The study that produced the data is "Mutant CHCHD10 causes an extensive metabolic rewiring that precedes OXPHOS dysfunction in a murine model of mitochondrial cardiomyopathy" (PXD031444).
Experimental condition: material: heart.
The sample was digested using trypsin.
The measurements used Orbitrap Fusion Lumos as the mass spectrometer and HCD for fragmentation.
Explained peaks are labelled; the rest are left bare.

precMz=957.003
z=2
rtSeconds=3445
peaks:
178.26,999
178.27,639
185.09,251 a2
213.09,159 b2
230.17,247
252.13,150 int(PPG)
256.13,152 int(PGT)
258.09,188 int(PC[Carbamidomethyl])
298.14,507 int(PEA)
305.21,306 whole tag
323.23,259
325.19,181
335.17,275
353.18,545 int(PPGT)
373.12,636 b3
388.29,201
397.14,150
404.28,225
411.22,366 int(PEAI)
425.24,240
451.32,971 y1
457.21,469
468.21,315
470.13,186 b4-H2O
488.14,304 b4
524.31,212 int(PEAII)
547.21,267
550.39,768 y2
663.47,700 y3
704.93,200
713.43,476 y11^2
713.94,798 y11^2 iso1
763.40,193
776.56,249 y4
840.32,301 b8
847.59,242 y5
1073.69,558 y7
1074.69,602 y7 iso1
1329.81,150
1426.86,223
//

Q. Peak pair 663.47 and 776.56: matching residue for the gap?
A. The gap amounts to 113.09; the matching residue is leucine or isoleucine (L/I) at residue mass 113.08.

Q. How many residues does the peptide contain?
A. Its length is 15 residues.

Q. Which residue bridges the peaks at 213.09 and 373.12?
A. Subtraction gives 160.03, which matches the residue mass of cysteine (C) with carbamidomethylation (160.03).

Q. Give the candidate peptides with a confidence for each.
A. DPC[Carbamidomethyl]DPPGTPEAIIVK[TMTpro] (prob. 99%)

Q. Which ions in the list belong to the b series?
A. b2, b3, b4 and b8.

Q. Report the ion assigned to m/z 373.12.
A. The ion b3 accounts for m/z 373.12: the first 3 residues (DPC), charge 1+.

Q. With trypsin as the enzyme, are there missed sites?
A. No.

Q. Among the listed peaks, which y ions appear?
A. y1, y2, y3, y4, y5, y7 and y11.